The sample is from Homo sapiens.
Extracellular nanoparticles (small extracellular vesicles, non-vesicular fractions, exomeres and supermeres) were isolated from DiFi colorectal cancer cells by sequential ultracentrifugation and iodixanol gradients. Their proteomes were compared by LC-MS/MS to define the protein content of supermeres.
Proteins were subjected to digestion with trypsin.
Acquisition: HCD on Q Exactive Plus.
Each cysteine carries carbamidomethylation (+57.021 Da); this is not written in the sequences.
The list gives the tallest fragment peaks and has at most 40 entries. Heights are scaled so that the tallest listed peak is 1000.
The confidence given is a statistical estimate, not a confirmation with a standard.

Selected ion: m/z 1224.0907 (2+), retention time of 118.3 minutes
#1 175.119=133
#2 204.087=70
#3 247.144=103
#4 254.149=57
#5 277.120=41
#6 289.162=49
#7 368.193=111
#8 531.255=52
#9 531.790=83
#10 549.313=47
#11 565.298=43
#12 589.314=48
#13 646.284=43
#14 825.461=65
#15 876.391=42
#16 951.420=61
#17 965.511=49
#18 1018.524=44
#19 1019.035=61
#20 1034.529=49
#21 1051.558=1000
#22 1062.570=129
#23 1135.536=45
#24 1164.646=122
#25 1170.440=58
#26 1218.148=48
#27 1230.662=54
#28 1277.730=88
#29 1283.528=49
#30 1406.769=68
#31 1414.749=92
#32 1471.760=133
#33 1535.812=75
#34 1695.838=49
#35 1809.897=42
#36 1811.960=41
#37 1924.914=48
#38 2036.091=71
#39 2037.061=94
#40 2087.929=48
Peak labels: 175.119 = y1; 549.313 = y4; 825.461 = y6; 1051.558 = y8; 1164.646 = y9; 1277.730 = y10; 1406.769 = y11; 1535.812 = y12; 1695.838 = y13; 1809.897 = y14; 1924.914 = y15; 2087.929 = y16; 247.144 = b2; 1170.440 = b9; 1283.528 = b10; 1034.529 = y8-NH3; 277.120 = internal IM(diox)
Rank 1: VFIM(diox)DNCEELIPEYLNFIR - 90%
Modifications: dioxidation on M4
Monoisotopic mass: 2446.1549 Da
Share of listed intensity explained: 58%
Bonds covered: 13 of 18
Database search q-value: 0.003
Observed mass: 2446.167 Da
Residues the ladder does not order: V1-F2, P12-E13, Y14-L15, N16-I18